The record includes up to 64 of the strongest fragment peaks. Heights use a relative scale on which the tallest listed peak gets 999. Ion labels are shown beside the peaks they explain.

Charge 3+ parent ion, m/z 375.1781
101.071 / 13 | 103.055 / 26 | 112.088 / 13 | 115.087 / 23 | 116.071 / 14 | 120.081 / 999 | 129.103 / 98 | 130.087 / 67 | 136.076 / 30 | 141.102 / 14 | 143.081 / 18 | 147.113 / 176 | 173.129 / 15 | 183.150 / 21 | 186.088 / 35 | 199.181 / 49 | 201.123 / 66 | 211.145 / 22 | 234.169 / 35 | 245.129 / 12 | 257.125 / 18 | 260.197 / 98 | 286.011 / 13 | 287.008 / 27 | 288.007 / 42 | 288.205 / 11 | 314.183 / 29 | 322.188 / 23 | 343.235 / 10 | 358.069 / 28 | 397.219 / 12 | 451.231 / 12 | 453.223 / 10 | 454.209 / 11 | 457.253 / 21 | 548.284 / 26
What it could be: unidentified
Measured neutral mass: 1122.512 Da

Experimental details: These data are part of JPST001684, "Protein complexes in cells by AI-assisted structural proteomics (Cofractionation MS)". The sample material stems from Bacillus subtilis subsp. subtilis str. 168. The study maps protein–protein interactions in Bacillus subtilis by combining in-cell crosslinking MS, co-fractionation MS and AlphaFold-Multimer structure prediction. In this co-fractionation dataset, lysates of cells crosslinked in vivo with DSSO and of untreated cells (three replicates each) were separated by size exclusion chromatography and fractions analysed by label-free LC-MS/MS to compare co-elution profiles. Recorded for this sample: strain: 168. The enzyme used for digestion was trypsin. The measurements were made on Q Exactive.